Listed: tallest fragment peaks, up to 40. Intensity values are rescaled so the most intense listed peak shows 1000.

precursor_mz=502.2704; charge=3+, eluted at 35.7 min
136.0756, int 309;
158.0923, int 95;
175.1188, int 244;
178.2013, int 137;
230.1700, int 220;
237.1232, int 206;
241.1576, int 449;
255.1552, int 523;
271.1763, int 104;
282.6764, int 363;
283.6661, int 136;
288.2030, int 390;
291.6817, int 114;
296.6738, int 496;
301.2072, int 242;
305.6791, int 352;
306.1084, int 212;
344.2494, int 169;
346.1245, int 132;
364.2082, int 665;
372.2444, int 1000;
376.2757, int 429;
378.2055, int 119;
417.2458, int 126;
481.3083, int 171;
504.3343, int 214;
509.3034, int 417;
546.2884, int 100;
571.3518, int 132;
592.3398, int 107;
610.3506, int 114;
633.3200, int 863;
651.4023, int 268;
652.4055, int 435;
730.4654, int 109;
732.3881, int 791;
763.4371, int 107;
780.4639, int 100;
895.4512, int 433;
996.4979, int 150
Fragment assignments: 175.1188: y1, 288.2030: y2, 417.2458: y3, 546.2884: y4, 633.3200: y5, 732.3881: y6, 895.4512: y7, 996.4979: y8, 301.2072: b1, 372.2444: b2, 509.3034: b3, 255.1552: b3^2+, 610.3506: b4, 305.6791: b4^2+, 158.0923: y1-NH3, 271.1763: y2-NH3, 592.3398: b4-H2O, 296.6738: b4-H2O^2+, 378.2055: b5-H2O^2+, 344.2494: a2, 481.3083: a3, 346.1245: internal SEE, 136.0756: imm. Y, 230.1700: intact tag
Possible identities: {"(+229.16)-AAHTYVSEELR": "99%"}
Modified residues: a TMT 6/10/11-plex tag on the N-terminus
Chemical formula: C63[13C]4H106N17[15N]O21
Calculated mass: 1503.7884 Da
Explained intensity: 65%
Bonds covered: 10 of 10
Source protein: 1-aminocyclopropane-1-carboxylate synthase-like protein 1 (Accs, A2AIG8)
Location: 388-398
Organism: Mus musculus
Neutral mass: 1503.789 Da
Order not fixed by the main ion series: none

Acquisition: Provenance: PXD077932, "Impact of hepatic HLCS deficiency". Biological source: Mus musculus. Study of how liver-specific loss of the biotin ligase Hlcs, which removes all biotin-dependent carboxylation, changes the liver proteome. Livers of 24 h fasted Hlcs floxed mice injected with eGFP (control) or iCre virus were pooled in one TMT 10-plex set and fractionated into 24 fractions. Recorded for this sample: run type: fraction series; material: liver; genotype: Hlcs floxed; time: 24 h fasted; tmt mix: eGFP-injected control and iCre-injected Hlcs liver knockout; fraction: 23. Digestion protease: trypsin. MS2 spectra: HCD, acquired on Orbitrap Fusion Lumos.